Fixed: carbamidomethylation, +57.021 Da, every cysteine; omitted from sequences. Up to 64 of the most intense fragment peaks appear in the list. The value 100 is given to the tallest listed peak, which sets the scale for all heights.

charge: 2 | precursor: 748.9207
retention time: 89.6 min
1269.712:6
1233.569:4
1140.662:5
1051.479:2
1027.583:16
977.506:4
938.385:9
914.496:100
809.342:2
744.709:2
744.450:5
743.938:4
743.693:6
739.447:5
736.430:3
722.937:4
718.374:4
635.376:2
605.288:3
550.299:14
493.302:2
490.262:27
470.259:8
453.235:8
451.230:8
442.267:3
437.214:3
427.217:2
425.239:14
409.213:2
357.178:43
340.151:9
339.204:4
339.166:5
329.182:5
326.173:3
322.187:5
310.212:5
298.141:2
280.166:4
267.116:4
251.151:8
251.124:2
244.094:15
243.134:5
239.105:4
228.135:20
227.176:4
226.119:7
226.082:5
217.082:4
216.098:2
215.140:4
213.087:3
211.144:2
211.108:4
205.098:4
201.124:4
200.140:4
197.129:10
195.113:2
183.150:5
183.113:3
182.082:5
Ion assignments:
mz,ion
183.113,SL-H2O internal
183.150,LP-CO internal
197.129,PV internal
200.140,a2
201.124,SL internal
211.108,b2-NH3
211.144,LP internal
215.140,EL-CO internal
216.098,NE-CO internal
226.082,NE-H2O internal
227.176,LL internal
228.135,b2
243.134,EL internal
244.094,NE internal
310.212,LPV internal
329.182,a3
339.166,b3-H2O
340.151,b3-NH3
357.178,b3
425.239,PVID internal
442.267,a4
453.235,b4-NH3
470.259,b4
490.262,y4
605.288,y5
718.374,y6
914.496,y8
1027.583,y9
1140.662,y10
1269.712,y11
Sequences that fit:
- INELLPVIDSLDR (confidence 99%)
Modified residues: none
Molecular formula: C66H113N17O22
Explained intensity: 71%
Bonds covered: 7 of 12
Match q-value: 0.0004
Neutral mass: 1495.827 Da
Cleavage: one end was not made by the enzyme
Residues whose order the peaks leave open: I1-N2, P6-V7, S10-R13

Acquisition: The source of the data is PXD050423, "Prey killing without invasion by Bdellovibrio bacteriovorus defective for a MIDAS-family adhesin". Recorded for this sample: organism: Escherichia coli prey with Bdellovibrio bacteriovorus predator; strain: B. bacteriovorus HD100 Δbd0875 on E. coli S17-1; material: empty bdelloplasts enriched by Percoll gradient; genotype: predator deletion of bd0875 (MIDAS adhesin). The peptides result from digestion with trypsin. Tandem mass spectra were obtained on Q Exactive by means of HCD fragmentation.